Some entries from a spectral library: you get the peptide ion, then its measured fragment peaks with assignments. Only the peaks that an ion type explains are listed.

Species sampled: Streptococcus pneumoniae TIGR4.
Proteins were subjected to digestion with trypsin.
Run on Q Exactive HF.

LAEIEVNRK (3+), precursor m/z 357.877
86.098 999 imm L/I
102.055 137 imm E
129.103 208 y1-H2O
130.086 133 y1-NH3
147.113 329 y1
157.134 175 a2
185.128 238 b2
314.174 65 b3
379.732 45 y6^2
417.257 136 y3
499.289 47 y4-NH3
516.323 253 y4
645.373 284 y5
758.449 112 y6
Conf.: near certain